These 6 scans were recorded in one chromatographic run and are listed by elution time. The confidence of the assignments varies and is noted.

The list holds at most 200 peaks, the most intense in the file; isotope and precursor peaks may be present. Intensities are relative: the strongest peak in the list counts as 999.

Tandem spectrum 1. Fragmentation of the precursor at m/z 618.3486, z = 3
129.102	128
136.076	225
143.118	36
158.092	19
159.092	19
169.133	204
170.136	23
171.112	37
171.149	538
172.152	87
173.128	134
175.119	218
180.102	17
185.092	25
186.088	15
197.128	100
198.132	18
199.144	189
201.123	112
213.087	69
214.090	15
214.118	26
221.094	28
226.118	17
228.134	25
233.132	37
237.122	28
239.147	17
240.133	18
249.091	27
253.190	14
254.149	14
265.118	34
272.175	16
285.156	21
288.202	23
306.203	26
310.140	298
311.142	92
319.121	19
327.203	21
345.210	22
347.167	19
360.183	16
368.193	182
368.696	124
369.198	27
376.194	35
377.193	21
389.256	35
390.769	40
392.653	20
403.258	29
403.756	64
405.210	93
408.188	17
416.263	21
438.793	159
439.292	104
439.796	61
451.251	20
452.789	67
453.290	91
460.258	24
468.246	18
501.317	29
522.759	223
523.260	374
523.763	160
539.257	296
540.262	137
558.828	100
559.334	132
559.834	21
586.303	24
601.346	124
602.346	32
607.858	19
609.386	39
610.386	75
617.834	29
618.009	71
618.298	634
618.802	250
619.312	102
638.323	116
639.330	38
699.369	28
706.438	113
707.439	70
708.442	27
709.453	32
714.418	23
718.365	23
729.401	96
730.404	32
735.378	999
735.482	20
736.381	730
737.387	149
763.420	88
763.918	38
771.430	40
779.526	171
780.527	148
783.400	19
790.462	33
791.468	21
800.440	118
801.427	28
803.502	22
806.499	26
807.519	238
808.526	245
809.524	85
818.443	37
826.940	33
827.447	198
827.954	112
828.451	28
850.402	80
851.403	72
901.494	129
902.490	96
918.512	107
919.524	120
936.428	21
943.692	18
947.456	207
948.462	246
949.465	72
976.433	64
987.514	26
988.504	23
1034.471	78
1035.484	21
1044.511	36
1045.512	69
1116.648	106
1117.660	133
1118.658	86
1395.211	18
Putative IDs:
  VVQKRPVPPDPVYNSR with an M+2 precursor: near certain, 99%
Calculated mass: 1850.0163 Da | Observed mass: 1852.024 Da (M+2 peak)
Ions assigned: 136.076 is immonium Y | 158.092 is y1-NH3+ | 169.133 is PV-CO internal | 170.136 is PV-CO internal M+1 | 171.149 is a2+ | 172.152 is a2+ M+1 | 175.119 is y1+ | 185.092 is PD-CO internal | 197.128 is PV internal | 198.132 is PV internal M+1 | 199.144 is b2+ | 213.087 is PD internal | 214.090 is PD internal M+1 | 228.134 is VQ internal | 306.203 is b5++ | 310.140 is PPD internal | 311.142 is PPD internal M+1 | 327.203 is b3+ | 368.193 is y6++ | 368.696 is y6++ M+1 | 369.198 is y6++ M+2 | 376.194 is y3+ | 452.789 is b8++ | 453.290 is b8++ M+1 | 501.317 is b9++ | 522.759 is y9++ | 523.260 is y9++ M+1 | 523.763 is y9++ M+2 | 539.257 is y4+ | 540.262 is y4+ M+1 | 558.828 is b10++ | 559.334 is b10++ M+1 | 559.834 is b10++ M+2 | 638.323 is y5+ | 639.330 is y5+ M+1 | 735.378 is y6+ | 736.381 is y6+ M+1 | 737.387 is y6+ M+2 | 779.526 is a7+ | 780.527 is a7+ M+1 | 807.519 is b7+ | 808.526 is b7+ M+1 | 809.524 is b7+ M+2 | 826.940 is y14++ | 827.447 is y14++ M+1 | 827.954 is y14++ M+2 | 828.451 is y14++ M+3 | 850.402 is y7+ | 851.403 is y7+ M+1 | 947.456 is y8+ | 948.462 is y8+ M+1 | 949.465 is y8+ M+2 | 1044.511 is y9+ | 1045.512 is y9+ M+1 | 1116.648 is b10+ | 1117.660 is b10+ M+1 | 1118.658 is b10+ M+2

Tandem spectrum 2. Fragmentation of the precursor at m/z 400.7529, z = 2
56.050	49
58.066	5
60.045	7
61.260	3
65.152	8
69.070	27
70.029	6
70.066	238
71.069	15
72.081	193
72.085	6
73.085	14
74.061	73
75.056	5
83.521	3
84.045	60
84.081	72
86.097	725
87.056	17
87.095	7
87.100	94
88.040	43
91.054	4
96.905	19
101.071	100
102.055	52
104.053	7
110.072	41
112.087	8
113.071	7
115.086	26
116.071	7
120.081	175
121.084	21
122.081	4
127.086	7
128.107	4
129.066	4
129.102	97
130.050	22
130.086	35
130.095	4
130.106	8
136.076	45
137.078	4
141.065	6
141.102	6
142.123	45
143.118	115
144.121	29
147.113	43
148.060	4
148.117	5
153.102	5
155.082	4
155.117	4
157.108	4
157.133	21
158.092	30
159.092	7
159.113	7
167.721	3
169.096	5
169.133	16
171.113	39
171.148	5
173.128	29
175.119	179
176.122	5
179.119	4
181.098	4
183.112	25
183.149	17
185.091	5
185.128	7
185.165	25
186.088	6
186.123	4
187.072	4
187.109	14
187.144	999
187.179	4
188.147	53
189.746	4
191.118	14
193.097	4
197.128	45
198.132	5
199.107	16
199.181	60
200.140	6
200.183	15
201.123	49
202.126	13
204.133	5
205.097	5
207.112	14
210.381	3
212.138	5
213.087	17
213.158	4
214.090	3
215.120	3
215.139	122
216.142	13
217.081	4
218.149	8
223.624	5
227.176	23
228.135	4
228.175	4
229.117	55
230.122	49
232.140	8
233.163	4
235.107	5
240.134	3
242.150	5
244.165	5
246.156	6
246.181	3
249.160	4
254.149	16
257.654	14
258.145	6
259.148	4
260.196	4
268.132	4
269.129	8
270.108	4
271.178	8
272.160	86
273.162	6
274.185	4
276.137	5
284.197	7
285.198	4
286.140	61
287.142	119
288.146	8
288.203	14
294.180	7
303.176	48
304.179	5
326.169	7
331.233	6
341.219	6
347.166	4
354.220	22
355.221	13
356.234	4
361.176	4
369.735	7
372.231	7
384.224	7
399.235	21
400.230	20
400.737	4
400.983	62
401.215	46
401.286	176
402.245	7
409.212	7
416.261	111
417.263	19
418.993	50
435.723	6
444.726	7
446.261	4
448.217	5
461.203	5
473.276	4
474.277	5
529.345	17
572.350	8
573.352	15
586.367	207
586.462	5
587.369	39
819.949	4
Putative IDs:
  TIGIIGAR: near certain, 98%
Calculated mass: 799.4916 Da | Observed mass: 799.491 Da | Termini: one end was not made by the enzyme
Ions assigned: 74.061 is a1+ | 86.097 is immonium L/I | 87.100 is immonium L/I M+1 | 101.071 is GA-CO internal | 112.087 is immonium R-NH3 | 129.066 is GA internal | 143.118 is IG-CO internal | 144.121 is IG-CO internal M+1 | 157.108 is y1-H2O+ | 158.092 is y1-NH3+ | 171.113 is IG internal | 175.119 is y1+ | 176.122 is y1+ M+1 | 187.144 is a2+ | 188.147 is a2+ M+1 | 197.128 is b2-H2O+ | 198.132 is b2-H2O+ M+1 | 199.181 is II-CO internal | 200.183 is II-CO internal M+1 | 215.139 is b2+ | 216.142 is b2+ M+1 | 227.176 is II internal | 242.150 is IGA internal | 244.165 is a3+ | 246.156 is y2+ | 254.149 is b3-H2O+ | 272.160 is b3+ | 273.162 is b3+ M+1 | 284.197 is IGI internal | 303.176 is y3+ | 304.179 is y3+ M+1 | 341.219 is GIIG internal | 416.261 is y4+ | 417.263 is y4+ M+1 | 529.345 is y5+ | 586.367 is y6+ | 587.369 is y6+ M+1

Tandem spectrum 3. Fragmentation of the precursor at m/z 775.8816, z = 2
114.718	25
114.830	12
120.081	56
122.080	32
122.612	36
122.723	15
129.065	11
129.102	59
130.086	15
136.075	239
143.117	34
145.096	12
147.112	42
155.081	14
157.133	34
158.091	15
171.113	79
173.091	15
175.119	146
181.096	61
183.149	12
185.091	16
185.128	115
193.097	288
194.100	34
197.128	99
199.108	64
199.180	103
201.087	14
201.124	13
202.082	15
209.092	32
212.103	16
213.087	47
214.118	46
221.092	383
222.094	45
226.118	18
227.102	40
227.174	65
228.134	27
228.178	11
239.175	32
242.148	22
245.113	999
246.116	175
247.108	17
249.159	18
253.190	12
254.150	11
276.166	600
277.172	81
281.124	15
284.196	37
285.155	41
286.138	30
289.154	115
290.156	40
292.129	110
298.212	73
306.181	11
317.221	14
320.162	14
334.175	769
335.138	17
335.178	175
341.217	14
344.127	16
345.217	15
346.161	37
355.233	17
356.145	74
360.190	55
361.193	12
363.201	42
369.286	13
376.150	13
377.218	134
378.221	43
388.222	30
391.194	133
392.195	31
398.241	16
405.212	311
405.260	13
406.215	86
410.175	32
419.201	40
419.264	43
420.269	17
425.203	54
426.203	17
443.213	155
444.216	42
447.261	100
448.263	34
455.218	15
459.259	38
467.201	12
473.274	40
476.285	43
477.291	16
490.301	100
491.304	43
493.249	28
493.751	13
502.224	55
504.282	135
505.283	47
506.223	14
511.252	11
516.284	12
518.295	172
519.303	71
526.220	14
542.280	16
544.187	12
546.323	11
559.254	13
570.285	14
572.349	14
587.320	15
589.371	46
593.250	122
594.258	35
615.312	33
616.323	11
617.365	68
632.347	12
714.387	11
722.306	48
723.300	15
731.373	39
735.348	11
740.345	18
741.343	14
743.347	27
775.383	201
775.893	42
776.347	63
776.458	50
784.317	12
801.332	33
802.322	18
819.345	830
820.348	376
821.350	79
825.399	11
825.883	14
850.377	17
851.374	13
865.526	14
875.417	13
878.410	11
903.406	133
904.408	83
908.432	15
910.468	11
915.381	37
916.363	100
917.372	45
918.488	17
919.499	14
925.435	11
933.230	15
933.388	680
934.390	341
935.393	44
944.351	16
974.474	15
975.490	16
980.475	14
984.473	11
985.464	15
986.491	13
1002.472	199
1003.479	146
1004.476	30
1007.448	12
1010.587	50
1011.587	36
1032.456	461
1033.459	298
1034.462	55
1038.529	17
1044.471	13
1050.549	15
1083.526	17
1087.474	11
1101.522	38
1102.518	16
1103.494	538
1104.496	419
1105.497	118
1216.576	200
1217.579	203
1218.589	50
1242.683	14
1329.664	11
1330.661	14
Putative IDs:
  GYIIAVNPDTDDTR with an M+1 precursor: near certain, 99%
Calculated mass: 1548.7420 Da | Observed mass: 1549.749 Da (M+1 peak)
Ions assigned: 136.075 is immonium Y | 143.117 is AV-CO internal | 157.133 is IA-CO internal | 158.091 is y1-NH3+ | 171.113 is AV internal | 175.119 is y1+ | 185.091 is PD-CO internal | 185.128 is IA internal | 193.097 is a2+ | 194.100 is a2+ M+1 | 199.180 is II-CO internal | 212.103 is NP internal | 213.087 is PD internal | 214.118 is VN internal | 221.092 is b2+ | 222.094 is b2+ M+1 | 227.174 is II internal | 228.178 is II internal M+1 | 276.166 is y2+ | 284.196 is IAV internal | 285.155 is AVN internal | 298.212 is IIA internal | 306.181 is a3+ | 334.175 is b3+ | 335.178 is b3+ M+1 | 391.194 is y3+ | 392.195 is y3+ M+1 | 398.241 is IAVN internal | 410.175 is y7++ | 419.264 is a4+ | 420.269 is a4+ M+1 | 447.261 is b4+ | 448.263 is b4+ M+1 | 467.201 is y8++ | 490.301 is a5+ | 491.304 is a5+ M+1 | 506.223 is y4+ | 518.295 is b5+ | 519.303 is b5+ M+1 | 544.187 is PDTDD internal | 589.371 is a6+ | 617.365 is b6+ | 714.387 is b7-NH3+ | 801.332 is y7-H2O+ | 802.322 is y7-NH3+ | 819.345 is y7+ | 820.348 is y7+ M+1 | 821.350 is y7+ M+2 | 915.381 is y8-H2O+ | 916.363 is y8-NH3+ | 917.372 is y8-NH3+ M+1 | 933.388 is y8+ | 934.390 is y8+ M+1 | 935.393 is y8+ M+2 | 1032.456 is y9+ | 1033.459 is y9+ M+1 | 1034.462 is y9+ M+2 | 1103.494 is y10+ | 1104.496 is y10+ M+1 | 1105.497 is y10+ M+2 | 1216.576 is y11+ | 1217.579 is y11+ M+1 | 1218.589 is y11+ M+2 | 1329.664 is y12+ | 1330.661 is y12+ M+1

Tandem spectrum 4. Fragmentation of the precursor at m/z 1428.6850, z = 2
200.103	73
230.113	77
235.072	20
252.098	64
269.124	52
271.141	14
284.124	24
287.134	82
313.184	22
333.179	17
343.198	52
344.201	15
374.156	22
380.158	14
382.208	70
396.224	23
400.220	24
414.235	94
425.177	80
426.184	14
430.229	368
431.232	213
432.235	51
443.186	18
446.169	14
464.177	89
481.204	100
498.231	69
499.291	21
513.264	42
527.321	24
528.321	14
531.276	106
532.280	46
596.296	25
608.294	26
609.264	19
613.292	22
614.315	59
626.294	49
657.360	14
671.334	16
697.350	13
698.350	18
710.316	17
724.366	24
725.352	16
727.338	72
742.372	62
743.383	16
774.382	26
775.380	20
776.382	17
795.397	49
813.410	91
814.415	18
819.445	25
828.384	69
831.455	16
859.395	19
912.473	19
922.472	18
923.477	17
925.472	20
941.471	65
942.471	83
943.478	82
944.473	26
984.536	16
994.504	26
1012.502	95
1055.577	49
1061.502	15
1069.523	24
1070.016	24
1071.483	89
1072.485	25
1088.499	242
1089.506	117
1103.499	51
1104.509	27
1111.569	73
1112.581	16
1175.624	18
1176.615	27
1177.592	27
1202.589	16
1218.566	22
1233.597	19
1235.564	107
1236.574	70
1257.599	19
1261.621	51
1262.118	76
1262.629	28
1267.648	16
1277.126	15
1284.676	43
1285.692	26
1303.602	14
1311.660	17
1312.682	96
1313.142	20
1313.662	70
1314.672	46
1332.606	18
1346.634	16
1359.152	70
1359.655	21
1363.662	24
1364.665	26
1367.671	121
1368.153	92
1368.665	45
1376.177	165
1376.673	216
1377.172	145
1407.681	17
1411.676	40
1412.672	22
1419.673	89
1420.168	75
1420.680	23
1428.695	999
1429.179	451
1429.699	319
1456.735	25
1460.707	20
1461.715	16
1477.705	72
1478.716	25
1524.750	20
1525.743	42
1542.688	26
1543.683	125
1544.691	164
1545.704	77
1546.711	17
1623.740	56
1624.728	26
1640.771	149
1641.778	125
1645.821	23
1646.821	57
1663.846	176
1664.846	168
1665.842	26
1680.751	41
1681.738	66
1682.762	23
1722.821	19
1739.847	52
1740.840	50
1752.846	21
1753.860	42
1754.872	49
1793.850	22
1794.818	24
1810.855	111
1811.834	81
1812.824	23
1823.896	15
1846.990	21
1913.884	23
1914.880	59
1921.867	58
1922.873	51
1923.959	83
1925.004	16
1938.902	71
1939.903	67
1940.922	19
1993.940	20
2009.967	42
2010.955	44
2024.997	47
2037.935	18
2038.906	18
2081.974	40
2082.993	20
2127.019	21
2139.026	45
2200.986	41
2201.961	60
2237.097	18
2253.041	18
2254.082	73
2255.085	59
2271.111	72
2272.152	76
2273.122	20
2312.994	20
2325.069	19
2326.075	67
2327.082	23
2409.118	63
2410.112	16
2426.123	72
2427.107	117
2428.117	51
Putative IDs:
  TLQAIQYVQEHPDEVC(+57.02)PAGWTPGEK with an M+3 precursor: toss-up, 40%
  TLQAIQYVQ(+0.98)EHPDEVC(+57.02)PAGWTPGEK with an M+2 precursor: long shot, 25%
  TLQAIQ(+0.98)YVQEHPDEVC(+57.02)PAGWTPGEK with an M+2 precursor: long shot, 10%
  another sequence or form: long shot, 25%
The extra dalton could be deamidation or an isotope peak.
Observed mass: 2855.355 Da (M+3 peak)
Ions assigned for the leading candidate: 333.179 is y3+ | 343.198 is b3+ | 344.201 is b3+ M+1 | 396.224 is b4-H2O+ | 414.235 is b4+ | 430.229 is y4+ | 431.232 is y4+ M+1 | 432.235 is y4+ M+2 | 513.264 is y5-H2O+ | 527.321 is b5+ | 528.321 is b5+ M+1 | 531.276 is y5+ | 532.280 is y5+ M+1 | 774.382 is y7+ | 775.380 is y7+ M+1 | 776.382 is y7+ M+2 | 828.384 is y8-NH3+ | 942.471 is y9+ | 943.478 is y9+ M+1 | 944.473 is y9+ M+2 | 1311.660 is b11+ | 1368.153 is y24-NH3++ | 1368.665 is y24-NH3++ M+1 | 1542.688 is y14+ | 1543.683 is y14+ M+1 | 1544.691 is y14+ M+2 | 1545.704 is y14+ M+3

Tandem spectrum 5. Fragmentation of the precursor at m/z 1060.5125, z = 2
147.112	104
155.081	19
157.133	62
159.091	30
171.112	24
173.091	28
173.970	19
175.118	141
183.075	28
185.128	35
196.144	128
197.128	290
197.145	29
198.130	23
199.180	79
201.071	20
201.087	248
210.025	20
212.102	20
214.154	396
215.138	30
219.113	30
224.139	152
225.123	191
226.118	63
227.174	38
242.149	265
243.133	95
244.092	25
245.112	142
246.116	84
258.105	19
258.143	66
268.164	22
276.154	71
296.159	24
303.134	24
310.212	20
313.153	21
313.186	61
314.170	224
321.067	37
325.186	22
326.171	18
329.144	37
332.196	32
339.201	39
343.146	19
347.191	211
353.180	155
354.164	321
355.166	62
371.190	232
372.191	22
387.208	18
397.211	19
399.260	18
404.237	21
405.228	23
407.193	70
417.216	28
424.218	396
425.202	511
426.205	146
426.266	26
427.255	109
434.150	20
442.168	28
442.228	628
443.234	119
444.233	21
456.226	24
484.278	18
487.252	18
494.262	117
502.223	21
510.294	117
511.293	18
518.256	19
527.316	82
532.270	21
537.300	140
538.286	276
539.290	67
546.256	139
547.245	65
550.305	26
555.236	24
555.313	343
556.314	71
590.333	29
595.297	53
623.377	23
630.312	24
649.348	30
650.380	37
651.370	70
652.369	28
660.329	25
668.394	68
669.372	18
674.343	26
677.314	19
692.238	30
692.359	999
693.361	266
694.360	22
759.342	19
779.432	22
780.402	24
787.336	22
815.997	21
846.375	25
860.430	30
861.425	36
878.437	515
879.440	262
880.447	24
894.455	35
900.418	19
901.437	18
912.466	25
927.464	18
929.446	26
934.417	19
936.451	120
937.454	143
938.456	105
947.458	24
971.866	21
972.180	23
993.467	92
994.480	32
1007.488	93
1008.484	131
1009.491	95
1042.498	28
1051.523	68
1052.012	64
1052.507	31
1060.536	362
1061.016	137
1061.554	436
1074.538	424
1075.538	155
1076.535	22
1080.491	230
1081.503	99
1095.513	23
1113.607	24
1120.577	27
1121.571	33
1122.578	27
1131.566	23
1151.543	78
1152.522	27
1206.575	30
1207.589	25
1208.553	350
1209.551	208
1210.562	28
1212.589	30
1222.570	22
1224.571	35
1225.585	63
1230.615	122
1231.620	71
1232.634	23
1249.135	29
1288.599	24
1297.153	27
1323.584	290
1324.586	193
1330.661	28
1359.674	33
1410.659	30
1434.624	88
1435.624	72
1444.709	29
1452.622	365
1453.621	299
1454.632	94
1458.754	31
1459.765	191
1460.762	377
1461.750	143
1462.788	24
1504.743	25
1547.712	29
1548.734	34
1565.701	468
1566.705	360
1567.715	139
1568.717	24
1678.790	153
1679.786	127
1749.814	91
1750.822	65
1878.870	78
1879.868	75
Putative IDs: unknown
Observed mass: 2119.010 Da

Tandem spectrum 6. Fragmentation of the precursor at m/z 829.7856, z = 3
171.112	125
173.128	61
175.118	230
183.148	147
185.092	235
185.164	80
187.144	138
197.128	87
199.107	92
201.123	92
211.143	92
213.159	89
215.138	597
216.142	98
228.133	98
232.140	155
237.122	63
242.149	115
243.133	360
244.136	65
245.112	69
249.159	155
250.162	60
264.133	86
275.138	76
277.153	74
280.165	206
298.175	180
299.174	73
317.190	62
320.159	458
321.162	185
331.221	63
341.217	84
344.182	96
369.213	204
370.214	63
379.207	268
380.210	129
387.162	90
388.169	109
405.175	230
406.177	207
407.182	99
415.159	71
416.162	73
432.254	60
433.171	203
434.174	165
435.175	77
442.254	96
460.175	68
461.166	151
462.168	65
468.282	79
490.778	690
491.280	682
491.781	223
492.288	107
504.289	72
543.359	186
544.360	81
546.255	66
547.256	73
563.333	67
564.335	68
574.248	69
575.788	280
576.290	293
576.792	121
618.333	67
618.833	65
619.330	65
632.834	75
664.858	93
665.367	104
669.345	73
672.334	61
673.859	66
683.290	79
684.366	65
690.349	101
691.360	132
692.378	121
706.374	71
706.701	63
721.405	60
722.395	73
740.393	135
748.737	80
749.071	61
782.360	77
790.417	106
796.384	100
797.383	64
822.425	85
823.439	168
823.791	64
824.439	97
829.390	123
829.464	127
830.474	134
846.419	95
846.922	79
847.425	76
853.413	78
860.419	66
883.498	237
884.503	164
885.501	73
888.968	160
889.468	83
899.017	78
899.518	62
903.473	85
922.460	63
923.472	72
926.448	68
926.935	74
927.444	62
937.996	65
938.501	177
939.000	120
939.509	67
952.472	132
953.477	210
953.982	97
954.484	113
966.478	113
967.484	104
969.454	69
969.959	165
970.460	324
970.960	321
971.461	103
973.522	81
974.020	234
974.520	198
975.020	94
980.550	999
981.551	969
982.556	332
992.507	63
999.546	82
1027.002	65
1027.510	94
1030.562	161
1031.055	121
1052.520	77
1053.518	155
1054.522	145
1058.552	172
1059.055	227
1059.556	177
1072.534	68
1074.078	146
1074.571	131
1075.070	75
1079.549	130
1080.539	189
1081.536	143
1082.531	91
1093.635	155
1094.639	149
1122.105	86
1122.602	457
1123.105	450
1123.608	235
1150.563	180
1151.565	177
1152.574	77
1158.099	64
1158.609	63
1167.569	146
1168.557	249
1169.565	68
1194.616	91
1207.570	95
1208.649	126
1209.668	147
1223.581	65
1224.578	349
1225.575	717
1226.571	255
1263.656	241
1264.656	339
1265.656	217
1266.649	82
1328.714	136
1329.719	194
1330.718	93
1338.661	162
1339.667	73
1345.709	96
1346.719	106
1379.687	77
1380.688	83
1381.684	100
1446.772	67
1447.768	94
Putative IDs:
  IEPSLAVTDISHEIPPQDILAAR with an M+2 precursor: very likely, 90%
Calculated mass: 2484.3224 Da | Observed mass: 2486.335 Da (M+2 peak)
Ions assigned: 175.118 is y1+ | 215.138 is a2+ | 216.142 is a2+ M+1 | 243.133 is b2+ | 244.136 is b2+ M+1 | 280.165 is PSL-H2O internal | 298.175 is PSL internal | 317.190 is y3+ | 369.213 is PSLA internal | 370.214 is PSLA internal M+1 | 442.254 is y8++ | 468.282 is PSLAV internal | 490.778 is y9++ | 491.280 is y9++ M+1 | 491.781 is y9++ M+2 | 492.288 is y9++ M+3 | 543.359 is y5+ | 544.360 is y5+ M+1 | 823.439 is precursor-NH3+++ | 883.498 is y8+ | 884.503 is y8+ M+1 | 885.501 is y8+ M+2 | 937.996 is y17++ | 938.501 is y17++ M+1 | 939.000 is y17++ M+2 | 939.509 is y17++ M+3 | 973.522 is y18++ | 974.020 is y18++ M+1 | 974.520 is y18++ M+2 | 975.020 is y18++ M+3 | 980.550 is y9+ | 981.551 is y9+ M+1 | 982.556 is y9+ M+2 | 1093.635 is y10+ | 1094.639 is y10+ M+1 | 1122.105 is y21++ | 1122.602 is y21++ M+1 | 1123.105 is y21++ M+2 | 1123.608 is y21++ M+3 | 1263.656 is b12+ | 1264.656 is b12+ M+1 | 1265.656 is b12+ M+2 | 1266.649 is b12+ M+3 | 1446.772 is y13+ | 1447.768 is y13+ M+1

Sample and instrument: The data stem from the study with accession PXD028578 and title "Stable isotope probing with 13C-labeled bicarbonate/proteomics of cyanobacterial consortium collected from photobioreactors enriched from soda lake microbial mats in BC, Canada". Stable isotope probing with 13C-bicarbonate combined with metaproteomics was used to follow carbon transfer from the cyanobacterium Candidatus Phormidium alkaliphilum to heterotrophic members of an alkaliphilic soda-lake consortium. Cultures from a stirred photobioreactor received 2% 13C bicarbonate under a 16:8 h light:dark cycle. Samples were taken initially and at the end of each day and night over two days. Sample conditions: organism: cyanobacterial consortium (Candidatus Phormidium alkaliphilum with heterotrophic bacteria); material: cell pellet; treatment: 13C-bicarbonate (2% 13C); setting: stirred photobioreactor, 16:8 h light:dark. Protein cleavage by trypsin. MS2 spectra: HCD, acquired on Q Exactive.